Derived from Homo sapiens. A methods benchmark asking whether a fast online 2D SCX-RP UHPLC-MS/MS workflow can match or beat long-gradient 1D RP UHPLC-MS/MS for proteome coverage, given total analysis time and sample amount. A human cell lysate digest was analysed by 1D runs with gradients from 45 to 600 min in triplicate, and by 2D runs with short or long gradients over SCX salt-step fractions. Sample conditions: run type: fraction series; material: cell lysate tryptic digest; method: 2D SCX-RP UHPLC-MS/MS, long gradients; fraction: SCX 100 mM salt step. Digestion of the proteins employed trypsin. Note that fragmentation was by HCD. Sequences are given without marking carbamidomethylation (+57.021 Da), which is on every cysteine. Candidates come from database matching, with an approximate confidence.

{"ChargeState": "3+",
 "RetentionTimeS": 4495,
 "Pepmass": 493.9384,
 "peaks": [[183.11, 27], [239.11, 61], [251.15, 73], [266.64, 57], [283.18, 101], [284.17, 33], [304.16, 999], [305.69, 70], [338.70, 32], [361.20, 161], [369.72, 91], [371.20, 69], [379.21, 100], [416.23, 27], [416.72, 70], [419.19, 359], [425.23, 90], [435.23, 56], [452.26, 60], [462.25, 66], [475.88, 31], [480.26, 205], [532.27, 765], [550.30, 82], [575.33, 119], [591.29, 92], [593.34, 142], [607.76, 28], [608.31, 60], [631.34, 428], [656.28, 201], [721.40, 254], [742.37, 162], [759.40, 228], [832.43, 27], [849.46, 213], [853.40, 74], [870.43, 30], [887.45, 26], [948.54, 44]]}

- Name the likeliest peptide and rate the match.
  LQHTLQQVLDQ[Deamidated]R 99%

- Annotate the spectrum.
  304.16 → y_2
532.27 → y_4
631.34 → y_5
419.19 → y_3
721.40 → b_6
759.40 → y_6
849.46 → b_7
480.26 → b_4
742.37 → y_6-NH3
361.20 → b_6(2+)
593.34 → b_5
575.33 → b_5-H2O
379.21 → b_3
425.23 → b_7(2+)
416.72 → b_7-NH3(2+)
371.20 → y_6-H2O(2+)
462.25 → b_4-H2O
239.11 → internal HT
266.64 → y_4(2+)
435.23 → y_7-H2O(2+)
870.43 → y_7-NH3
416.23 → b_7-H2O(2+)
832.43 → b_7-NH3
887.45 → y_7

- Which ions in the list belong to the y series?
  y2, y3, y4, y5, y6 and y7.

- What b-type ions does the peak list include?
  b3, b4, b5, b6 and b7.

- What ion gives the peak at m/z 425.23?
  It is b_7(2+) at m/z 425.23: the first 7 residues (LQHTLQQ), charge 2+.

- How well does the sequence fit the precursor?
  Theoretical m/z = 493.9353, thus error = +6.2 ppm.